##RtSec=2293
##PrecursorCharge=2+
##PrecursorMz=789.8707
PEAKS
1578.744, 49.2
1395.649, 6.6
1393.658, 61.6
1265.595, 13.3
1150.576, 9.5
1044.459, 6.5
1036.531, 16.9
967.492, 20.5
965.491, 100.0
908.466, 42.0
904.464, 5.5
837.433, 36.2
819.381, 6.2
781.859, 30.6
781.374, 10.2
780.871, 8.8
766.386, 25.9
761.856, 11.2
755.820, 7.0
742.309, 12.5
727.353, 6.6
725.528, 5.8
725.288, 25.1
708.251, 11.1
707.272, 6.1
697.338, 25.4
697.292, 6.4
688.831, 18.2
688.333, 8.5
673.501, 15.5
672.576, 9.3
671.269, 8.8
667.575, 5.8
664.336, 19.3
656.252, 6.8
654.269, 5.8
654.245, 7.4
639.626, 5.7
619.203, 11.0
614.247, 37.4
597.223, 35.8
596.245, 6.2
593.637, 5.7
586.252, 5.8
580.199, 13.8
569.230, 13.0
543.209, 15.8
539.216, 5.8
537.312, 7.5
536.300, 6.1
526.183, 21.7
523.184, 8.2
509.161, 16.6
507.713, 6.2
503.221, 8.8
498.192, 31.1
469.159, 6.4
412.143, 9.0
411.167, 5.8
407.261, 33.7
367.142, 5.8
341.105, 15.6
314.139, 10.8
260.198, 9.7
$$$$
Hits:
- GQQDNAGAATEEFIK, 99%
Chemical formula: C66H103N19O26
Calculated monoisotopic mass: 1577.7322 Da
Mass error: -3.4 ppm
Bond coverage: 11 of 14
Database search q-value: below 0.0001
Source protein: Fructose-bisphosphate aldolase (ALDOC, A0A3S5ZPB0)
Position in protein: 462-476
Precursor neutral mass: 1577.727 Da
Stretches of unproven order: G1-Q2, T10-E11, I14-K15
Fragment annotation:
mz,ion
260.198,y2
407.261,y3
411.167,b4-H2O
412.143,b4-NH3
526.183,b5-NH3
536.300,y4
543.209,b5
586.252,a6
596.245,b6-H2O
597.223,b6-NH3
614.247,b6
654.245,b7-NH3
671.269,b7
688.333,y13-H2O 2+
688.831,y13-NH3 2+
697.338,y13 2+
725.288,b8-NH3
742.309,b8
766.386,y6
780.871,precursor-H2O 2+
781.374,precursor-NH3 2+
837.433,y7
908.466,y8
965.491,y9
1036.531,y10
1150.576,y11
1265.595,y12
1393.658,y13

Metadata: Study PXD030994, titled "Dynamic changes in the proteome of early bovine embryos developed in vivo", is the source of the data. Taxonomy: Bos taurus. The protease here was trypsin. Source instrument: timsTOF Pro.